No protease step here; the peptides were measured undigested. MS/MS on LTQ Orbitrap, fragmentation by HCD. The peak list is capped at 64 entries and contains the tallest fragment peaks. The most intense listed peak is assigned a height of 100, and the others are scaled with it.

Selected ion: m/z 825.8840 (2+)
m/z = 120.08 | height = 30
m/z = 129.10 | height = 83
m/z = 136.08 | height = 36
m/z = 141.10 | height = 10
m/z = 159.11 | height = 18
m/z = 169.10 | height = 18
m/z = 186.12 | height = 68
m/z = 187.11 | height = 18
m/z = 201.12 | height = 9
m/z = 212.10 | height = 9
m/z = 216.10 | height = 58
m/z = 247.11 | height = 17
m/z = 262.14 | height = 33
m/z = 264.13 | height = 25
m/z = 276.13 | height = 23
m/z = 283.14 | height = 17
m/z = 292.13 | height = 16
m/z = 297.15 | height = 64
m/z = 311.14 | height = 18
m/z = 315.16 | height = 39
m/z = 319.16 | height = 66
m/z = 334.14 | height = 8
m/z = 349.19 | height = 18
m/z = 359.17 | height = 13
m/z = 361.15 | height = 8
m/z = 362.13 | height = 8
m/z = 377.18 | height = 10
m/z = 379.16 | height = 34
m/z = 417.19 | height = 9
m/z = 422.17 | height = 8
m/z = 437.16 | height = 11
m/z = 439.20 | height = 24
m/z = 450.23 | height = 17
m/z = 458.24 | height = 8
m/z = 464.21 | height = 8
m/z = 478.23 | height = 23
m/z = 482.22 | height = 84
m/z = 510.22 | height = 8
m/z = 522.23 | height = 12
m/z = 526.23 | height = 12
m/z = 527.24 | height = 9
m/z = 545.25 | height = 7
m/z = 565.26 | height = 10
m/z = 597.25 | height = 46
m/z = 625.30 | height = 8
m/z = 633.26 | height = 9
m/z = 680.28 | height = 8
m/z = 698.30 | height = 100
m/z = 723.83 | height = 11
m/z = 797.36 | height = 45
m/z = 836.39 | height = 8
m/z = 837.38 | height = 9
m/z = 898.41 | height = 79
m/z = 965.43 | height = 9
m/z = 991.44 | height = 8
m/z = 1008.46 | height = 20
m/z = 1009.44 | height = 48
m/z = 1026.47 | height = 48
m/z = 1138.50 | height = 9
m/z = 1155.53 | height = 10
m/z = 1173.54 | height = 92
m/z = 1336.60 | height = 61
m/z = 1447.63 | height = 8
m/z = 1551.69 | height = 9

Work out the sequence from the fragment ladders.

Neutral mass 1649.753 Da (precursor m/z 825.8840, 2+).

Reading the y ions from the C-terminus, with water plus a proton (19.018) as the start:
y2 262.14: +243.12 = a gap that may be D + K, or R + S (this step gives no order)
y3 319.16: +57.02 = G
y4 482.22: +163.06 = Y
y5 597.25: +115.03 = D
y6 698.30: +101.05 = T
y7 797.36: +99.06 = V
y8 898.41: +101.05 = T
y9 1026.47: +128.06 = Q
y10 1173.54: +147.07 = F
y11 1336.60: +163.06 = Y
y13 1551.69: +215.09 = a gap that may be N + T, or Q + S (this step gives no order)
The last y ion falls 99.07 short of MH+, which corresponds to V

Stepping through the b ions from the N-terminus, beginning from a proton (1.007):
b2 187.11: +186.10 = a gap that may be S + V (this step gives no order)
b3 315.16: +128.05 = Q
b4 478.23: +163.07 = Y
b5 625.30: +147.07 = F

The complement of y 1551.69 lies 87.03 from b 187.11: S

Sequence with mass gaps: VSQYFQTVTDYG<243.12>.

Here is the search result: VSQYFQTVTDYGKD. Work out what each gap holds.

243.12 Da is KD, whose residues add up to 243.122.
The peptide's calculated mass is 1649.757 Da.

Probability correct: 99%
Peak labels: {"262.14": "y2", "319.16": "y3", "482.22": "y4", "597.25": "y5", "698.30": "y6", "797.36": "y7", "898.41": "y8", "1026.47": "y9", "1173.54": "y10", "1336.60": "y11", "1551.69": "y13", "187.11": "b2", "315.16": "b3", "478.23": "b4", "625.30": "b5", "464.21": "y4-H2O", "680.28": "y6-H2O", "1008.46": "y9-H2O", "1009.44": "y9-NH3", "1155.53": "y10-H2O", "1447.63": "y12-NH3", "723.83": "y12-H2O(2+)", "169.10": "b2-H2O", "297.15": "b3-H2O", "836.39": "b7-H2O", "837.38": "b7-NH3", "159.11": "a2", "450.23": "a4", "186.12": "internal GK", "201.12": "internal TV", "216.10": "internal SQ", "264.13": "internal QY-CO", "276.13": "internal FQ", "283.14": "internal YF-CO", "292.13": "internal QY", "311.14": "internal YF", "349.19": "internal YGK", "359.17": "internal FQT-H2O", "361.15": "internal SQY-H2O", "377.18": "internal FQT", "379.16": "internal SQY", "417.19": "internal TVTD", "437.16": "internal TDYG", "439.20": "internal QYF", "526.23": "internal SQYF", "120.08": "F immonium", "136.08": "Y immonium"}